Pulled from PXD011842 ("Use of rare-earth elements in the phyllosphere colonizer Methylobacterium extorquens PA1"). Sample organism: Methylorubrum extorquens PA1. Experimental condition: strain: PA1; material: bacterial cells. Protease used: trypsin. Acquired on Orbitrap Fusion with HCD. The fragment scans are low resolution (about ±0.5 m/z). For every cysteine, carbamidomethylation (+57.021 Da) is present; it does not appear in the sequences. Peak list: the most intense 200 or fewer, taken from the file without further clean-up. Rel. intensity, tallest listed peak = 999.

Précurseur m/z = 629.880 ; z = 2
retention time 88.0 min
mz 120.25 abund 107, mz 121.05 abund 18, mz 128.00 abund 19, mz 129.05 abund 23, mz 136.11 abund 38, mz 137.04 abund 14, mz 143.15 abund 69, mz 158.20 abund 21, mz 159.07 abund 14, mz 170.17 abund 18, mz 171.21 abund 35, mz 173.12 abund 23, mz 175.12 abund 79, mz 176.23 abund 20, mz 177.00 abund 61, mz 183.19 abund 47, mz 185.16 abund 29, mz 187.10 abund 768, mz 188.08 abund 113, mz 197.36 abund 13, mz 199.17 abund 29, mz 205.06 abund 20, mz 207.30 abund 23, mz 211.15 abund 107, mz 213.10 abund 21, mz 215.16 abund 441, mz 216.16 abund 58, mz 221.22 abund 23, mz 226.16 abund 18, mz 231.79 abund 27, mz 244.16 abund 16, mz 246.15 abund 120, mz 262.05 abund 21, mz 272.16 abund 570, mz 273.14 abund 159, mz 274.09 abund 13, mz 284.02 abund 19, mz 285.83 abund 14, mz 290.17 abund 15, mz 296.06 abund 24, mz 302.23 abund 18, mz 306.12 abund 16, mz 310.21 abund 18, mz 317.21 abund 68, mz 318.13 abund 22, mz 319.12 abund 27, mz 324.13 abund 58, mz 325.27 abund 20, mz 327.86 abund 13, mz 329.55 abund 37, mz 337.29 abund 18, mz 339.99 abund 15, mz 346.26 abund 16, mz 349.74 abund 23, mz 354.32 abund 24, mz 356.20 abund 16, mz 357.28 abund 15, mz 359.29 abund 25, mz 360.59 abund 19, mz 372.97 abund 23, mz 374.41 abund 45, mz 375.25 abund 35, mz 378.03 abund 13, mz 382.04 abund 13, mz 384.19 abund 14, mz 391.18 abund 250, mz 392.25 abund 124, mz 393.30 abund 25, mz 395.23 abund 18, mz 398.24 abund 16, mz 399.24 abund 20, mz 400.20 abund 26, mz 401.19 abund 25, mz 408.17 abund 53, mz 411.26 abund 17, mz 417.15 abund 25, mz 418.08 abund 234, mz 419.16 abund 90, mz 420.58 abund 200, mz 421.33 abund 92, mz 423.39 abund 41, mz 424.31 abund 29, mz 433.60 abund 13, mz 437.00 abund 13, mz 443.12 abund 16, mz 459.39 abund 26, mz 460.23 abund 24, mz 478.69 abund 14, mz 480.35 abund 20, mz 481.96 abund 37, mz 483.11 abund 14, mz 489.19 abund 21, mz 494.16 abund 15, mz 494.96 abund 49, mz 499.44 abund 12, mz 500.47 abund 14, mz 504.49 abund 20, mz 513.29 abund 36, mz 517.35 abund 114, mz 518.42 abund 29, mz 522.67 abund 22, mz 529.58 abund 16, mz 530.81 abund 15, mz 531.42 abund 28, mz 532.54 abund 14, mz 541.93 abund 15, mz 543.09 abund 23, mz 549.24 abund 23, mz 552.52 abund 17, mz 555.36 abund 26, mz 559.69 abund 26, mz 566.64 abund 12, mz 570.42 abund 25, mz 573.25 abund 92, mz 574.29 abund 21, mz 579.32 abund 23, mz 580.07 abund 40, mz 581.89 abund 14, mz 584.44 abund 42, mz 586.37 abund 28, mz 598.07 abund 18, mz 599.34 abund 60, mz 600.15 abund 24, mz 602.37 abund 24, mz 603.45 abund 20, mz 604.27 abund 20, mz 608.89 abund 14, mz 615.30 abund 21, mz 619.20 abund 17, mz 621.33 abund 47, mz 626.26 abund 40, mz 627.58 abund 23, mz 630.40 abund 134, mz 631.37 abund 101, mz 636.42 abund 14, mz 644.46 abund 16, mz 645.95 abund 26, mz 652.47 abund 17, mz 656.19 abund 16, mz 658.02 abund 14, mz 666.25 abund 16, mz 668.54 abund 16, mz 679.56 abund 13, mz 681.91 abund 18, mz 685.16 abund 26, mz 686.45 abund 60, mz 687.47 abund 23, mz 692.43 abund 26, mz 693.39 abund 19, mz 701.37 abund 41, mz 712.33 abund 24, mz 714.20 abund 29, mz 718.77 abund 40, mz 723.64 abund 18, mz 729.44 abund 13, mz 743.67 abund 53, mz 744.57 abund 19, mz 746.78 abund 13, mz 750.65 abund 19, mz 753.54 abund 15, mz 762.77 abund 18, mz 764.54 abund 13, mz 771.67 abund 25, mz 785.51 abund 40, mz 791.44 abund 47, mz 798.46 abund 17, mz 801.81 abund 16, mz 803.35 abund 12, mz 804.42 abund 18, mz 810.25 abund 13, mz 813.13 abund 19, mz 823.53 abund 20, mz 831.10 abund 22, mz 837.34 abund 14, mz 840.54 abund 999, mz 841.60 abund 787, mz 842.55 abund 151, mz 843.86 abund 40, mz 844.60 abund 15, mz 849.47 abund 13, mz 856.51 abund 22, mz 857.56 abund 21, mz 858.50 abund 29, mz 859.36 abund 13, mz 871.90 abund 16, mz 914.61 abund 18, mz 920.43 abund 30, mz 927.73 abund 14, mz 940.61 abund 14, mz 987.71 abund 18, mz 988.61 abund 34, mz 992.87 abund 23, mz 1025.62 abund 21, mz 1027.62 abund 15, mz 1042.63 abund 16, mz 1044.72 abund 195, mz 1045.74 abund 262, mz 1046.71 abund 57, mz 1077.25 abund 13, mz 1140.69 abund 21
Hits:
- TLGFPLLVGVSR (very high)
Modifications: none
Calculated mass: 1257.7445 Da
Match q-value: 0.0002
From protein: Dihydropteroate synthase (BK022_03730, A0A1S1P916)
Protein's organism: Methylorubrum extorquens
Precursor neutral mass: 1257.745 Da
Order not shown by the fragments: T1-L2, P5-L7, G9-S11
Annotation: 175.12 [y1 +R] | 418.08 [y4 +GVS] | 517.35 [y5 +V] | 840.54 [y8 +PLL] | 1044.72 [y10 +GF] | 215.16 [b2 +TL] | 272.16 [b3 +G] | 400.20 [y4-H2O] | 1140.69 [y11-NH3] | 187.10 [a2] | 391.18 [a4] | 120.25 [Imm-F] | 518.42 [y5 iso1]